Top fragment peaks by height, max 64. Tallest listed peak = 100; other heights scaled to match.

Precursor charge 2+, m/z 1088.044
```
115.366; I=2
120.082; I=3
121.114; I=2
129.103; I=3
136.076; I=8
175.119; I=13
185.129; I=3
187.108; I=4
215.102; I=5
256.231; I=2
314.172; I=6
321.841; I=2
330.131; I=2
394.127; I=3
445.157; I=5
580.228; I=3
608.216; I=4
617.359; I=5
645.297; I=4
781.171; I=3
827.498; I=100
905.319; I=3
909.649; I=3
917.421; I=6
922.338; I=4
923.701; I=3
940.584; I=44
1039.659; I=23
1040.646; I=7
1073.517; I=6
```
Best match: DVDDYANEDVVLPLTVEIR
Conf.: 99%
Monoisotopic mass: 2174.0743 Da
Matched intensity: 83%
Bonds covered: 10 of 18
Species: Trypanosoma brucei
Observed mass: 2174.073 Da
Marked peaks: 827.498 is y7+ | 940.584 is y8+ | 1039.659 is y9+ | 175.119 is y1+ | 136.076 is Y immonium | 314.172 is internal DVV | 215.102 is b2+ | 617.359 is y5+ | 445.157 is b4+ | 608.216 is b5+ | 187.108 is a2+ | 922.338 is b8+ | 394.127 is internal DDY | 905.319 is b8-NH3+ | 580.228 is a5+ | 330.131 is b3+

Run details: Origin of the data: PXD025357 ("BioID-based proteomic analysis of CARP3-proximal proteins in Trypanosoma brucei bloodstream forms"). The sample derives from Trypanosoma brucei. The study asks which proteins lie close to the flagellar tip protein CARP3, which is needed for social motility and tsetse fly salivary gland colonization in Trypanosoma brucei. Sample conditions: material: cells; time: bloodstream form. The peptides result from digestion with trypsin. MS/MS acquired on Q Exactive. Fragment m/z values are singly charged equivalents where a charge could be assigned, and as recorded otherwise.